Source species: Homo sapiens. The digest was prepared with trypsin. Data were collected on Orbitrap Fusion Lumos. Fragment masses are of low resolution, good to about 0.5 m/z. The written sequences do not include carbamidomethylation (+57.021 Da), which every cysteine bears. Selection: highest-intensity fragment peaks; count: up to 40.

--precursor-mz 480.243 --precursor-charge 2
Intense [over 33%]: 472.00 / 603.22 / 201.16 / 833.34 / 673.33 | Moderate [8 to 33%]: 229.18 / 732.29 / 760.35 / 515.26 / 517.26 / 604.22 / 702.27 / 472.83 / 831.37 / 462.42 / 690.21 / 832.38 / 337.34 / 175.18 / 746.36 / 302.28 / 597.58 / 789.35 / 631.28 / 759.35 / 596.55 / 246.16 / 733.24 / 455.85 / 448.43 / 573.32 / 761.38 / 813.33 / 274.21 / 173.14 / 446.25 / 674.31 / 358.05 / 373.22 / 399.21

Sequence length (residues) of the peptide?
Residue count: 9.

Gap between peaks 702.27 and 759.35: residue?
The gap is 57.08, which matches glycine (G), residue mass 57.02.

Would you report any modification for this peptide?
Modifications to report: none.

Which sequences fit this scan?
EAGAEEVVR
Probability correct: 99%

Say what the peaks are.
175.18 (y1), 274.21 (y2), 373.22 (y3), 631.28 (y5), 702.27 (y6), 759.35 (y7), 201.16 (b2), 813.33 (y8-NH3), 173.14 (a2), 472.00 (p-NH3(2+))

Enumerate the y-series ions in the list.
y1, y2, y3, y5, y6 and y7.

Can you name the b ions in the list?
b2.

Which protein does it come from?
E3 ubiquitin-protein ligase Jade-2 (JADE2, Q9NQC1), residues 776 to 784.